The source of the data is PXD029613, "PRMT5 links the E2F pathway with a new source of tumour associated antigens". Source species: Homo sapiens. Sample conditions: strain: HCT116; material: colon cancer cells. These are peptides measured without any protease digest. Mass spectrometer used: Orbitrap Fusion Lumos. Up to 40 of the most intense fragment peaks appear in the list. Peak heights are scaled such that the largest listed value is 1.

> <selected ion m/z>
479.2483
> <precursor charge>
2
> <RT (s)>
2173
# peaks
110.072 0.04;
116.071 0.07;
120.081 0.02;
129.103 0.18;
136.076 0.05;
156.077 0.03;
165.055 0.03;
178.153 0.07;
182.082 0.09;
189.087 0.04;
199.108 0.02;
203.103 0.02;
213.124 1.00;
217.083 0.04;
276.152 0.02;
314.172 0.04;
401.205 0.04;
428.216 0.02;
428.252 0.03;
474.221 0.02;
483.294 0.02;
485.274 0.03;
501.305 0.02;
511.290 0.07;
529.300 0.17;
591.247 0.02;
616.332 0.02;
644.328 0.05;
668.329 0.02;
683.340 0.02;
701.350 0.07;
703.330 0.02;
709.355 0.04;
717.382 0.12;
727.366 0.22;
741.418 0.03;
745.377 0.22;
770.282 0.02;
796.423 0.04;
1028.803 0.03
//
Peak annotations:
y1 +P	116.071
y2 +P	213.124
y3 +T	314.172
y7	741.418
b2 +SE	217.083
b4 +KE	474.221
b6 +GL	644.328
b7 +T	745.377
b7-H2O	727.366
a2	189.087
a6	616.332
a7	717.382
internal-TP	199.108
internal-EGLT	401.205
internal-KEGL	428.252
Proposed sequence: SEKEGLTPP - 98%
Modified residues: none
Formula: C41H68N10O16
Calculated monoisotopic mass: 956.4815 Da
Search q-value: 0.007
Source protein: Nuclear envelope pore membrane protein POM 121C (POM121C, A8CG34)
Protein positions: 715-723
Precursor neutral mass: 956.482 Da
Residues the ladder does not order: S1-E2, K3-E4, G5-L6